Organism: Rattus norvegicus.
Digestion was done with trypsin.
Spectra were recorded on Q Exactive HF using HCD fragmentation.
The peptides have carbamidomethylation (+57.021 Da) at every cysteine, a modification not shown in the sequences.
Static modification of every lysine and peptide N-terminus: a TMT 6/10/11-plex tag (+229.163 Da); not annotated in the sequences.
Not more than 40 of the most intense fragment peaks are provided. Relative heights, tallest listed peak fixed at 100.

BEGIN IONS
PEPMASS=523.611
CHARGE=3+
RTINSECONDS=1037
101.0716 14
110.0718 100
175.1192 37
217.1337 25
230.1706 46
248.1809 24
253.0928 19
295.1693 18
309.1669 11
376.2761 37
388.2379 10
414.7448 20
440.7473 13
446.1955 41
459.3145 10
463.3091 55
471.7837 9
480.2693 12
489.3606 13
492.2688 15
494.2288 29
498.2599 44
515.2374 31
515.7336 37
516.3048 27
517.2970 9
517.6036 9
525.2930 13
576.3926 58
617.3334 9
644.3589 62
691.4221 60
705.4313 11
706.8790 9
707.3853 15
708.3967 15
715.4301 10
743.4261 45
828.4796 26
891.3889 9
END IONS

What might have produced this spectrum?
YSHSCESLK, very high

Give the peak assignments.
110.0718 imm. H; 230.1706 whole tag; 309.1669 b3(2+); 376.2761 y1; 480.2693 b2; 489.3606 y2; 517.6036 prec-H2O(3+); 576.3926 y3; 617.3334 b3; 705.4313 y4
Likely interfering peptide: SAQQVHDISK (3+, m/z 524.30): 388.2379 b2; 463.3091 y2; 644.3589 b4; 691.4221 y4; 743.4261 b5; 828.4796 y5